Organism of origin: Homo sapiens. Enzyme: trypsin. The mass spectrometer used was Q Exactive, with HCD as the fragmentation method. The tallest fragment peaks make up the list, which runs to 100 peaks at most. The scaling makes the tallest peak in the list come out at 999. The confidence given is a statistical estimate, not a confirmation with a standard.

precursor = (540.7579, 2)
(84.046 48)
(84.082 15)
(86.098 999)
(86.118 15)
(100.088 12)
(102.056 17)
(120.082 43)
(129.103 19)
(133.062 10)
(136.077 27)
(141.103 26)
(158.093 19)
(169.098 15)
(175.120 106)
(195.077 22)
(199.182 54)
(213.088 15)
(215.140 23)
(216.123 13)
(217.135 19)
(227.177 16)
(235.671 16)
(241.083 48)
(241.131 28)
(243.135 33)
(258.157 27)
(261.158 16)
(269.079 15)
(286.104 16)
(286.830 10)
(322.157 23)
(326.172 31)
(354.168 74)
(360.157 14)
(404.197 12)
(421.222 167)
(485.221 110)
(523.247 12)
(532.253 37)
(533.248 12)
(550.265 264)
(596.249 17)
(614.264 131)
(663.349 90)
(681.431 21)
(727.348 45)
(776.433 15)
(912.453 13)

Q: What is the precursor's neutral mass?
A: In daltons, 1079.501, from (m/z − 1.00728) × 2.

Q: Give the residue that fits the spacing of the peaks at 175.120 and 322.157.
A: The residue matching the gap of 147.037 is methionine (M) with oxidation, residue mass 147.035.

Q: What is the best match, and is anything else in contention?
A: (pyro)-QELLEYM(ox)R (high, 99%)

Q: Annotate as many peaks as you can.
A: a1 at 84.046; imm(L/I) at 86.098; imm(E) at 102.056; imm(Y) at 136.077; y1-NH3 at 158.093; y1 at 175.120; int. LL-CO at 199.182; a2 at 213.088; int. EL-CO at 215.140; int. LL at 227.177; b2 at 241.083; int. EL at 243.135; y2-CH4SO at 258.157; y2 at 322.157; a3 at 326.172; b3 at 354.168; y3-CH4SO at 421.222; y3 at 485.221; y4-CH4SO at 550.265; y4-H2O at 596.249; y4 at 614.264; y5-CH4SO at 663.349; y5 at 727.348; y6-CH4SO at 776.433